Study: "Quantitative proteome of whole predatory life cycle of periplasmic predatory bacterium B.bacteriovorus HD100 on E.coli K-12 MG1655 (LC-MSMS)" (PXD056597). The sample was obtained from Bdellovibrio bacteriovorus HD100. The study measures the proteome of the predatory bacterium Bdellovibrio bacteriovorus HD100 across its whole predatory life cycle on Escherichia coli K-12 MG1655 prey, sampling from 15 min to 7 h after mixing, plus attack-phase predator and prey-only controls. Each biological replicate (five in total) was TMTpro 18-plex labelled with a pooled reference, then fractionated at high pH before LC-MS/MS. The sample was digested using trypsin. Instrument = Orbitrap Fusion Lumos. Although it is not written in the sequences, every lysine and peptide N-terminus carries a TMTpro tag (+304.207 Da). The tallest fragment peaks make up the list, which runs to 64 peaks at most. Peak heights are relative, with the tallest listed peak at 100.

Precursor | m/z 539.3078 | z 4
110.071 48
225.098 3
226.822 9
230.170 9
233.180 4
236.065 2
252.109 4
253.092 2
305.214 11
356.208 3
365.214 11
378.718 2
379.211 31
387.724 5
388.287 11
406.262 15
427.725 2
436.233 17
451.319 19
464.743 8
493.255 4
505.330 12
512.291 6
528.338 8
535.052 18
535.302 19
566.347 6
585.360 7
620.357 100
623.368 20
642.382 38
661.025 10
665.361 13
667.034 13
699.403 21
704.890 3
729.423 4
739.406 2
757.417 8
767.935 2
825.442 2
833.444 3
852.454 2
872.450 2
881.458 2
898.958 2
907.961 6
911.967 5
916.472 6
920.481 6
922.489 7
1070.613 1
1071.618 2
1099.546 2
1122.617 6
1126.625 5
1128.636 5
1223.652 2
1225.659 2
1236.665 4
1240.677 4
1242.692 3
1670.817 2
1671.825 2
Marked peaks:
451.319: y1
566.347: y2
623.368: y3
528.338: y4 2+
585.360: y5 2+
642.382: y7 2+
699.403: y8 2+
767.935: y9 2+
512.291: y9 3+
825.442: y10 2+
406.262: b1
505.330: b2
620.357: b3
757.417: b4
379.211: b4 2+
436.233: b5 2+
464.743: b6 2+
493.255: b7 2+
1099.546: b8
852.454: b11 2+
739.406: b4-H2O
729.423: a4
535.052: parent-NH3 4+
225.098: internal DH-CO
252.109: internal HN
253.092: internal DH
110.071: immonium H
305.214: whole tag
535.302: parent-NH3 4+ isotope
Best candidate: TVDHNGGNKGDK
Certainty: secure
Also possible: n/a
Mods: only the fixed ones; Elemental formula: C73[13C]21H155N21[15N]6O29; Theoretical neutral mass: 2153.2011 Da; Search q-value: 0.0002; Protein match: Molybdopterin oxidoreductase, iron-sulfur binding subunit (hmoA, Q6MML9); Taxon: Bdellovibrio bacteriovorus